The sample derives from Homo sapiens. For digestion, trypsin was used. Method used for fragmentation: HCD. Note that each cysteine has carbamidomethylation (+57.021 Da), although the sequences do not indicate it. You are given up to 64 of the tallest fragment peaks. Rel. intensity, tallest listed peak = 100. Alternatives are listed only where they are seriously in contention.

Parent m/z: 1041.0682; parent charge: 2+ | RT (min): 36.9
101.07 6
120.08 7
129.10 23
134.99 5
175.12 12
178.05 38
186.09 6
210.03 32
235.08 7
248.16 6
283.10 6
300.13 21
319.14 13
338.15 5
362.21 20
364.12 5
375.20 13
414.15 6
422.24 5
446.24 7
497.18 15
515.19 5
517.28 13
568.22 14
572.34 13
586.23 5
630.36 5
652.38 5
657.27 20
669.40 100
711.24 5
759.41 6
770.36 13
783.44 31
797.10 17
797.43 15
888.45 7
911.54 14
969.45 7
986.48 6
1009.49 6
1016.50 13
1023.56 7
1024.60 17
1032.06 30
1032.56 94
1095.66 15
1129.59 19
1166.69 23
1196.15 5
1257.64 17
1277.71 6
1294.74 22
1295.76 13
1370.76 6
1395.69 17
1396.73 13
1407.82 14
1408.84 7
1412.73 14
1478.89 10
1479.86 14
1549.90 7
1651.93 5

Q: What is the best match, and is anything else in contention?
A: QGNMTAALQAALKNPPINTK
Estimated confidence: very strong

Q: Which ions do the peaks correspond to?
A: 669.40 is y6, 1032.56 is prec-NH3²⁺, 783.44 is y7, 1032.06 is prec-H2O²⁺, 1166.69 is y11, 129.10 is y1-H2O, 1294.74 is y12, 300.13 is b3, 657.27 is b7-NH3, 362.21 is y3, 1395.69 is b14-NH3, 1024.60 is y9, 1095.66 is y10, 911.54 is y8, 1412.73 is b14, 1407.82 is y13, 572.34 is y5, 770.36 is b8-NH3, 1478.89 is y14, 1549.90 is y15, 969.45 is b10-NH3, 1277.71 is y12-NH3, 248.16 is y2, 283.10 is b3-NH3, 986.48 is b10, 101.07 is a1, 186.09 is b2, 414.15 is b4-NH3, 422.24 is NPPI internal, 515.19 is b5-NH3, 652.38 is y6-NH3, 586.23 is b6-NH3

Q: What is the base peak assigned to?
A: m/z: 669.40 | Ion: y6 | Description: the last 6 residues (PPINTK), charge 1+

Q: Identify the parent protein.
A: Actin-related protein 2/3 complex subunit 5 (ARPC5, O15511), residues 48 to 67.

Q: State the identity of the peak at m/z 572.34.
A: Peak at m/z 572.34, assigned y5: the last 5 residues (PINTK), charge 1+.